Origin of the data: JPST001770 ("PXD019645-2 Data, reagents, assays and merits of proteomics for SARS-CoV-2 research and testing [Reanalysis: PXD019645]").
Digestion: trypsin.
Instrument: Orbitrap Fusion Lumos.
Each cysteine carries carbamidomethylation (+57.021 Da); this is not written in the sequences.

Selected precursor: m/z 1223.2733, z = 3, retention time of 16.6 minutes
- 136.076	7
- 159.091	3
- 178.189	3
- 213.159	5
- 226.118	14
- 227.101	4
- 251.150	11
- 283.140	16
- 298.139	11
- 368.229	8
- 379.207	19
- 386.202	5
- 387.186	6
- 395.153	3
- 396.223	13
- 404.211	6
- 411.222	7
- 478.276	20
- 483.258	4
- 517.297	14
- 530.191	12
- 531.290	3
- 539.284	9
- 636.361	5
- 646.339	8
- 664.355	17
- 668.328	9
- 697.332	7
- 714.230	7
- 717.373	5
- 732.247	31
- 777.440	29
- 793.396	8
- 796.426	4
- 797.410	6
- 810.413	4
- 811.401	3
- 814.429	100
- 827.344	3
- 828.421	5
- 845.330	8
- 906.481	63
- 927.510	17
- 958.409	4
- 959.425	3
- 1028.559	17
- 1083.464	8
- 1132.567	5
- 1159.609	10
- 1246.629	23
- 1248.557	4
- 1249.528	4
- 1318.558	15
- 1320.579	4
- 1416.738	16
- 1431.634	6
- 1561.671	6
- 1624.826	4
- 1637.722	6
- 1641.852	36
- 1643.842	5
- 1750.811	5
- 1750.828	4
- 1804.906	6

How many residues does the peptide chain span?
A total of 32 residues.

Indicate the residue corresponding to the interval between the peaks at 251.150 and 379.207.
Spacing 128.057 -> glutamine (Q), residue mass 128.059.

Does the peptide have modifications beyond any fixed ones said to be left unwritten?
No modifications to list.

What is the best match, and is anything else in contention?
* LHQVWLEPEGMDSDLIYPQGLSMTLPAELQEK (almost certain)

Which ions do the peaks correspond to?
136.076 (Y immonium); 159.091 (W immonium); 226.118 (internal-PQ); 227.101 (internal-EP); 251.150 (b2); 283.140 (internal-PQG); 298.139 (internal-PAE); 379.207 (b3); 386.202 (y3-H2O); 387.186 (y3-NH3); 396.223 (internal-PQGL); 404.211 (y3); 411.222 (internal-LPAE); 478.276 (b4); 483.258 (internal-PQGLS); 517.297 (y4); 530.191 (internal-PEGMD); 539.284 (internal-PAELQ); 636.361 (a5); 646.339 (y5); 664.355 (b5); 717.373 (y6); 777.440 (b6); 796.426 (y7-H2O); 797.410 (y7-NH3); 814.429 (y7); 906.481 (b7); 927.510 (y8); 1028.559 (y9); 1132.567 (b9); 1159.609 (y10); 1246.629 (y11); 1416.738 (y13); 1624.826 (y15-NH3); 1637.722 (b14); 1641.852 (y15); 1750.811 (b15); 1804.906 (y16)